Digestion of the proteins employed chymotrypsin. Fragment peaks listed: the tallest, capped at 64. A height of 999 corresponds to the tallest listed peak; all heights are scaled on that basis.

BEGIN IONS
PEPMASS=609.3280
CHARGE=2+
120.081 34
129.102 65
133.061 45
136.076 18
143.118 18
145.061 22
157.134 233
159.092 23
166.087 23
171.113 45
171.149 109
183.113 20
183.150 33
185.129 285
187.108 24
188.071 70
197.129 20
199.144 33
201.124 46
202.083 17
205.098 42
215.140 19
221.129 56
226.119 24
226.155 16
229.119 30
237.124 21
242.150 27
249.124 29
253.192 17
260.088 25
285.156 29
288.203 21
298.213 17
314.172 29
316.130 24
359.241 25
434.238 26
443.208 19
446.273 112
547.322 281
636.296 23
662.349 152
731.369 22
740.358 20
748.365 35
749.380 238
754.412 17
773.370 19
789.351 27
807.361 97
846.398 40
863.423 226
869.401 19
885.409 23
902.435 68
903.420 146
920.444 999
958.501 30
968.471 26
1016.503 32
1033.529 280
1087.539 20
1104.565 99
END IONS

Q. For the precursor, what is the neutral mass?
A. Take the m/z, subtract 1.00728, multiply what remains by 2, and you get 1216.641 Da.

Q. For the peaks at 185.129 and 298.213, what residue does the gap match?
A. The distance between the peaks is 113.084, which fits the residue mass of leucine or isoleucine (L/I), 113.084.

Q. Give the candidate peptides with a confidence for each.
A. LAIGNSDTSARL [confident]

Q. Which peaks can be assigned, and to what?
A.
mz,ion
143.12,int IG-CO
157.13,a2
171.11,int IG
185.13,b2
202.08,int NS
242.15,int AIG
285.16,int IGN
288.20,y2
298.21,b3
359.24,y3
446.27,y4
547.32,y5
662.35,y6
731.37,y7-H2O
749.38,y7
846.40,y8-NH3
863.42,y8
902.44,y9-H2O
903.42,y9-NH3
920.44,y9
1016.50,y10-NH3
1033.53,y10
1087.54,y11-NH3
1104.57,y11

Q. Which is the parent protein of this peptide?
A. Putative aminopeptidase W07G4.4 (lap-2, Q27245), residues 162 to 173.

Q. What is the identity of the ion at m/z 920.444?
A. You are looking at y9 at m/z 920.444, which corresponds to the last 9 residues (GNSDTSARL), charge 1+.

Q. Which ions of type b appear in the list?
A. b2 and b3.

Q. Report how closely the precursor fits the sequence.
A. Theoretical m/z 609.3279; mass error +0.2 ppm.